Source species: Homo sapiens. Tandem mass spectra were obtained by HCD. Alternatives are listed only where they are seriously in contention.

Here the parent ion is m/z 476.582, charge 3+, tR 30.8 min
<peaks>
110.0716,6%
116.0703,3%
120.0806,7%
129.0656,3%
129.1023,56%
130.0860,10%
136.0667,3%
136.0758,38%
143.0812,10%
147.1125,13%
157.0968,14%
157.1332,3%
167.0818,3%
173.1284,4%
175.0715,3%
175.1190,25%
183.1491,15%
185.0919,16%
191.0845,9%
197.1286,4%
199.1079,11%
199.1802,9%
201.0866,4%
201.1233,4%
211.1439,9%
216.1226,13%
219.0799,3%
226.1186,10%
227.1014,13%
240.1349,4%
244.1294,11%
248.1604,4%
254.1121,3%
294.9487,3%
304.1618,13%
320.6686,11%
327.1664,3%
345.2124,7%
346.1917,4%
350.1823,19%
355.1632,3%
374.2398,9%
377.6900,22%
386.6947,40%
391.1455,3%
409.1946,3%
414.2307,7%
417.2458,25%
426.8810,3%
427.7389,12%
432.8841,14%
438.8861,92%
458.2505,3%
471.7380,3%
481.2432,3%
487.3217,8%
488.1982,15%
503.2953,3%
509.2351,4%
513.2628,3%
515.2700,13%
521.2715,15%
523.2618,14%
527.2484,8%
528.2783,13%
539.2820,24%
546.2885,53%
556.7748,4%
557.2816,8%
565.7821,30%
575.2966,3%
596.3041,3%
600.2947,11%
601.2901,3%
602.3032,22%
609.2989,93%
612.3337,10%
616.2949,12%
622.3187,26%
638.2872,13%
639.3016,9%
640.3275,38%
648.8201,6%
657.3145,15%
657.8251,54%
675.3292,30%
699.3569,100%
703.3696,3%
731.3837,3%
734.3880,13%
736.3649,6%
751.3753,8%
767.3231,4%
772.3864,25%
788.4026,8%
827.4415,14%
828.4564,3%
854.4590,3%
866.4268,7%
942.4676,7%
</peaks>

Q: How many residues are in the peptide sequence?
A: The peptide is 13 residues long.

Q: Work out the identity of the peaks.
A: y1 +R = 175.12, y3 +PW = 458.25, y4 +G = 515.27, y5 +S = 602.30, y6 +P = 699.36, y6++ = 350.18, y7++ +K = 414.23, y8++ +D = 471.74, y10++ +ST = 565.78, y11++ +S = 609.30, y12++ +P = 657.83, y12+++ = 438.89, b2 +LP = 211.14, y9-H2O++ = 513.26, y10-H2O++ = 556.77, y11-H2O++ = 600.29, y12-H2O++ = 648.82, a2 = 183.15, int SSTD = 391.15, int PSSTD = 488.20, int PSSTDK = 616.29

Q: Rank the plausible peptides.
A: LPSSTDKPSGPWR
Estimated probability: 99%